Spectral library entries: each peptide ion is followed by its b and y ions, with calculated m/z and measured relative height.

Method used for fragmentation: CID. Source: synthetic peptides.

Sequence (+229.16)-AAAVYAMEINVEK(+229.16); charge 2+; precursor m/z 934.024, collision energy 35
301.2073 23 <b1>, 372.2444 41 <b2>, 376.2757 44 <y1>, 443.2816 78 <b3>, 505.3183 35 <y2>, 542.3500 83 <b4>, 546.3021 2 <y7^2>, 604.3867 17 <y3>, 705.4133 75 <b5>, 718.4297 84 <y4>,
748.4050 8 <y11^2>, 776.4504 73 <b6>, 783.9236 3 <y12^2>, 831.5137 59 <y5>, 907.4909 54 <b7>, 960.5563 52 <y6>, 1036.5334 62 <b8>, 1091.5968 63 <y7>, 1149.6176 40 <b9>, 1162.6339 80 <y8>,
1263.6605 20 <b10>, 1325.6973 100 <y9>, 1362.7289 24 <b11>, 1424.7656 33 <y10>, 1491.7715 31 <b12>, 1495.8027 19 <y11>, 1566.8398 13 <y12>

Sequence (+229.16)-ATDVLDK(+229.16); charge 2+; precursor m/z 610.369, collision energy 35
301.2073 11 <b1>, 376.2757 100 <y1>, 402.2550 7 <b2>, 491.3027 16 <y2>, 517.2819 96 <b3>, 604.3867 9 <y3>, 616.3503 11 <b4>, 703.4551 70 <y4>, 729.4344 15 <b5>, 818.4821 12 <y5>,
844.4614 82 <b6>, 919.5298 18 <y6>

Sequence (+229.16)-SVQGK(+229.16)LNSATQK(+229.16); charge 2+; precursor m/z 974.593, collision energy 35
317.2022 16 <b1>, 376.2757 64 <y1>, 416.2707 23 <b2>, 495.7927 4 <y7^2>, 504.3343 29 <y2>, 536.3500 11 <b6^2>, 544.3292 36 <b3>, 593.3714 9 <b7^2>, 601.3507 10 <b4>, 605.3820 66 <y3>,
636.8875 10 <b8^2>, 672.4060 16 <b9^2>, 674.4216 7 <y8^2>, 676.4191 31 <y4>, 702.9324 43 <y9^2>, 722.9298 13 <b10^2>, 763.4511 61 <y5>, 766.9617 37 <y10^2>, 786.9591 40 <b11^2>, 816.4958 76 <y11^2>,
877.4941 100 <y6>, 958.6086 99 <b5>, 990.5781 69 <y7>, 1071.6926 53 <b6>, 1185.7356 77 <b7>, 1272.7676 29 <b8>, 1343.8047 41 <b9>, 1347.8361 14 <y8>, 1404.8575 60 <y9>, 1444.8524 24 <b10>,
1532.9160 31 <y10>, 1572.9110 57 <b11>, 1631.9845 16 <y11>

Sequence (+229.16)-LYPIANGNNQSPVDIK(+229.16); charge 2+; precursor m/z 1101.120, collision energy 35
343.2543 13 <b1>, 376.2757 59 <y1>, 489.3598 100 <y2>, 506.3176 63 <b2>, 603.3704 9 <b3>, 604.3867 27 <y3>, 703.4551 5 <y4>, 707.8781 1 <y11^2>, 716.4544 33 <b4>, 743.3966 4 <y12^2>,
787.4915 13 <b5>, 799.9386 5 <y13^2>, 800.5079 70 <y5>, 848.4650 12 <y14^2>, 887.5400 37 <y6>, 901.5345 16 <b6>, 929.9966 22 <y15^2>, 958.5559 11 <b7>, 1015.5985 36 <y7>, 1072.5989 26 <b8>,
1129.6415 27 <y8>, 1186.6418 6 <b9>, 1243.6843 9 <y9>, 1300.7058 16 <y10>, 1314.7003 17 <b10>, 1401.7324 37 <b11>, 1414.7488 13 <y11>, 1485.7859 26 <y12>, 1597.8535 12 <b13>, 1598.8700 18 <y13>,
1695.9227 58 <y14>, 1712.8805 62 <b14>, 1825.9646 14 <b15>, 1858.9861 8 <y15>

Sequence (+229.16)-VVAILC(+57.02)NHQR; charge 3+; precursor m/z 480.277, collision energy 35
175.1190 9 <y1>, 220.6219 2 <y3^2>, 277.6433 6 <y4^2>, 303.1775 32 <y2>, 329.2386 4 <b1>, 357.6587 25 <y5^2>, 414.2007 47 <y6^2>, 428.3070 8 <b2>, 440.2365 25 <y3>, 470.7427 13 <y7^2>,
499.3441 63 <b3>, 506.2613 3 <y8^2>, 554.2794 59 <y4>, 555.7955 20 <y9^2>, 568.8260 19 <b8^2>, 612.4282 100 <b4>, 632.8553 25 <b9^2>, 714.3100 61 <y5>, 725.5123 29 <b5>, 827.3941 19 <y6>,
885.5429 3 <b6>, 999.5859 5 <b7>

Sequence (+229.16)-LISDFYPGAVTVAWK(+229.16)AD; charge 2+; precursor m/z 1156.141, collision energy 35
343.2543 6 <b1>, 456.3383 11 <b2>, 543.3704 5 <b3>, 562.3398 8 <y3>, 658.3973 77 <b4>, 748.4191 15 <y4>, 805.4657 50 <b5>, 819.4562 27 <y5>, 918.5247 8 <y6>, 928.4750 1 <y15^2>,
968.5291 90 <b6>, 985.0171 4 <y16^2>, 1019.5723 21 <y7>, 1054.1033 54 <b15^2>, 1065.5818 4 <b7>, 1089.6218 47 <b16^2>, 1118.6407 13 <y8>, 1122.6033 6 <b8>, 1189.6779 5 <y9>, 1193.6404 10 <b9>,
1246.6993 8 <y10>, 1292.7089 14 <b10>, 1343.7521 100 <y11>, 1393.7565 4 <b11>, 1492.8250 6 <b12>, 1506.8154 18 <y12>, 1563.8621 8 <b13>, 1653.8838 27 <y13>, 1749.9413 3 <b14>, 1768.9108 5 <y14>,
1855.9427 11 <y15>, 1969.0269 5 <y16>

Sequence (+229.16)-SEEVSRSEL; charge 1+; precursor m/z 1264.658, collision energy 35
446.2448 11 <b2>, 504.2776 2 <y4>, 575.2874 26 <b3>, 591.3097 4 <y5>, 674.3558 23 <b4>, 690.3781 40 <y6>, 761.3879 13 <b5>, 819.4207 51 <y7>, 917.4890 39 <b6>, 948.4633 6 <y8>,
1004.5210 14 <b7>, 1133.5636 100 <b8>

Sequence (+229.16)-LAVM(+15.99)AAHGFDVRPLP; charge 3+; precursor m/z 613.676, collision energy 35
414.2914 5 <b2>, 470.2678 15 <b7^2>, 482.3085 3 <y4>, 498.7785 13 <b8^2>, 513.3598 15 <b3>, 519.2800 36 <y9^2>, 554.7985 5 <y10^2>, 572.3127 5 <b9^2>, 581.3770 97 <y5>, 629.8262 100 <b10^2>,
660.3952 5 <b4>, 679.3604 3 <b11^2>, 696.4039 10 <y6>, 731.4323 13 <b5>, 748.8876 5 <y14^2>, 757.4110 13 <b12^2>, 802.4694 36 <b6>, 843.4723 13 <y7>, 862.4794 3 <b14^2>, 900.4938 51 <y8>,
1037.5527 13 <y9>

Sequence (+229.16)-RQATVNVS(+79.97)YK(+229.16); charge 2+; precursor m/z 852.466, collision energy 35
376.2757 48 <y1>, 386.2713 25 <b1>, 393.2452 2 <b5^2>, 450.2667 10 <b6^2>, 460.2280 2 <y5^2>, 499.8009 3 <b7^2>, 509.7622 3 <y6^2>, 514.3299 12 <b2>, 539.3391 100 <y2>, 560.2861 4 <y7^2>,
583.3000 3 <b8^2>, 585.3670 15 <b3>, 595.8046 4 <y8^2>, 659.8339 5 <y9^2>, 664.8317 49 <b9^2>, 686.4147 13 <b4>, 706.3374 18 <y3>, 785.4831 78 <b5>, 805.4058 70 <y4>, 899.5260 25 <b6>,
919.4488 18 <y5>, 998.5944 40 <b7>, 1018.5172 8 <y6>, 1119.5648 11 <y7>, 1165.5928 3 <b8>, 1190.6019 5 <y8>, 1318.6605 4 <y9>, 1328.6561 11 <b9>

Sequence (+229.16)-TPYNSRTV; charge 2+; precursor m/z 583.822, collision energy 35
219.1339 3 <y2>, 331.2179 36 <b1>, 375.2350 2 <y3>, 462.2671 2 <y4>, 474.7587 37 <b6^2>, 525.2825 14 <b7^2>, 576.3100 3 <y5>, 591.3340 8 <b3>, 705.3769 12 <b4>, 739.3734 2 <y6>,
792.4089 9 <b5>, 836.4261 100 <y7>

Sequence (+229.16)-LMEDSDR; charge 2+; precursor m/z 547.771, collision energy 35
175.1190 29 <y1>, 290.1459 1 <y2>, 343.2543 10 <b1>, 376.6476 14 <y6^2>, 377.1779 74 <y3>, 474.2948 14 <b2>, 492.2049 15 <y4>, 603.3373 17 <b3>, 621.2474 4 <y5>, 718.3643 100 <b4>,
752.2880 13 <y6>, 805.3963 8 <b5>, 920.4233 63 <b6>

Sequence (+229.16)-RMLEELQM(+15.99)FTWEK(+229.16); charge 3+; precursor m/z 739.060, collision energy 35
376.2757 33 <y1>, 505.3183 67 <y2>, 565.3155 100 <b7^2>, 638.8332 33 <b8^2>, 691.3976 67 <y3>, 712.3674 67 <b9^2>, 762.8912 33 <b10^2>, 792.4453 67 <y4>

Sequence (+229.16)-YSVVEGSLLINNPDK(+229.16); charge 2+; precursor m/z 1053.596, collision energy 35
376.2757 81 <y1>, 393.2336 16 <b1>, 480.2656 27 <b2>, 491.3027 5 <y2>, 578.3504 3 <y8^2>, 579.3340 45 <b3>, 588.3555 71 <y3>, 650.3771 6 <y10^2>, 678.4024 51 <b4>, 702.3984 34 <y4>,
807.4450 95 <b5>, 816.4413 100 <y5>, 857.4828 1 <y14^2>, 864.4664 29 <b6>, 929.5254 62 <y6>, 951.4985 53 <b7>, 1042.6094 32 <y7>, 1064.5825 37 <b8>, 1155.6935 21 <y8>, 1177.6666 88 <b9>,
1242.7255 16 <y9>, 1290.7506 84 <b10>, 1299.7469 65 <y10>, 1404.7936 30 <b11>, 1428.7896 31 <y11>, 1518.8365 36 <b12>, 1527.8580 27 <y12>, 1615.8893 3 <b13>, 1626.9264 6 <y13>, 1713.9584 21 <y14>,
1730.9163 39 <b14>

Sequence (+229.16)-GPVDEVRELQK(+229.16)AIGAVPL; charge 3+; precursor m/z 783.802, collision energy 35
229.1547 6 <y2>, 556.3009 3 <b8^2>, 598.3398 25 <b4>, 612.8429 6 <b9^2>, 640.4028 3 <y7>, 676.8722 3 <b10^2>, 684.4266 3 <y11^2>, 727.3824 25 <b5>, 762.4772 12 <y12^2>, 812.0114 31 <y13^2>,
876.5327 22 <y14^2>, 891.0197 12 <b12^2>, 934.0461 6 <y15^2>, 947.5618 19 <b13^2>, 976.0725 22 <b14^2>, 982.5519 19 <b7>, 983.5804 16 <y16^2>, 997.6607 9 <y8>, 1011.5911 78 <b15^2>, 1032.1067 6 <y17^2>,
1061.1252 100 <b16^2>